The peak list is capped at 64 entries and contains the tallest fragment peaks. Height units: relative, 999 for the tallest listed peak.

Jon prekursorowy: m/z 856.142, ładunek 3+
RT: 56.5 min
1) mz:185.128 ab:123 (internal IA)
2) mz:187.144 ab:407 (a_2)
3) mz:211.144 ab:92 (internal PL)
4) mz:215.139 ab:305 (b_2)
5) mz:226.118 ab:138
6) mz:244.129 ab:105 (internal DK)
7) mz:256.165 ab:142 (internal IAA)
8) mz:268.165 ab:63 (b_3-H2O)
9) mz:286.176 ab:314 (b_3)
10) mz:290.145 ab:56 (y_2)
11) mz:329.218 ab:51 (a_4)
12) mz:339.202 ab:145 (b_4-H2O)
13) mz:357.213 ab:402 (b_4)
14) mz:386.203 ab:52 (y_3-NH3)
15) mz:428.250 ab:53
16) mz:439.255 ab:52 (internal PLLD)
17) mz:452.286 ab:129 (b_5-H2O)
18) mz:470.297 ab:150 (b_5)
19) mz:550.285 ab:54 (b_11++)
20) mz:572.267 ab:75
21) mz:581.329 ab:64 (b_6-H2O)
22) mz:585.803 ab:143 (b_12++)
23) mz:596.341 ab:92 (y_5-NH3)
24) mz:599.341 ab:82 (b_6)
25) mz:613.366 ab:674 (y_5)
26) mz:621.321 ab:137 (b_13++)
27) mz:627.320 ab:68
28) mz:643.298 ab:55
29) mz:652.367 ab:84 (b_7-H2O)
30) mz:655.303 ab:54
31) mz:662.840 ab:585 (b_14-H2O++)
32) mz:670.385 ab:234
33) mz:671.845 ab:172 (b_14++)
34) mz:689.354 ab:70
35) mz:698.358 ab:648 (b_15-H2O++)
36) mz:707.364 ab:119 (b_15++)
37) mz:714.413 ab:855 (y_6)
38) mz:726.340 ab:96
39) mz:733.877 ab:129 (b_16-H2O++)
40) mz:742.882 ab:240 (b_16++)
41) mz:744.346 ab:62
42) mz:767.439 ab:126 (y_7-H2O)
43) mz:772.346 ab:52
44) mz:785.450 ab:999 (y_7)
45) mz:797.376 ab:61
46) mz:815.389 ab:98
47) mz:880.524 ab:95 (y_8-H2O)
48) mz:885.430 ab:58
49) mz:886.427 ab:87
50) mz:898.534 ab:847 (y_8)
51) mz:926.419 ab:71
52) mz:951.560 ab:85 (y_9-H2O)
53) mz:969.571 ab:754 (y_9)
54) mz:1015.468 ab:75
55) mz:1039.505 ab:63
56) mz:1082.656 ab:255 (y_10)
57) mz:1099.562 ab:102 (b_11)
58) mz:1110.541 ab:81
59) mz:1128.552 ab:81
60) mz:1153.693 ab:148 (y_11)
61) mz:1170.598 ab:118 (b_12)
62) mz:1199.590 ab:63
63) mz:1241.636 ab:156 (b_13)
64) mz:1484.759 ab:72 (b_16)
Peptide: TIAAIEAGDKEAATAALAIATPLLDR
Conf.: 99%
Intensity explained: 86% | Backbone bonds with an ion: 17 of 25 | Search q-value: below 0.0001 | Protein match: Small ribosomal subunit protein bS20 (rpsT, B6EMY3) | Residues: 35-60 | Species: Aliivibrio salmonicida | Observed mass: 2565.404 Da | Order not shown by the fragments: T1-I2, A7-E11, P22-L24, D25-R26

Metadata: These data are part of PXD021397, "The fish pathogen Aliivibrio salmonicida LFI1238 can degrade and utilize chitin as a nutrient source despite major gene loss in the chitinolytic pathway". The sample under study is from Aliivibrio salmonicida LFI1238. The sample: strain: LFI1238; medium: minimal medium with 1% beta-chitin as sole carbon source; time: mid-exponential phase. Digestion protease: trypsin. Measured on Q Exactive (HCD).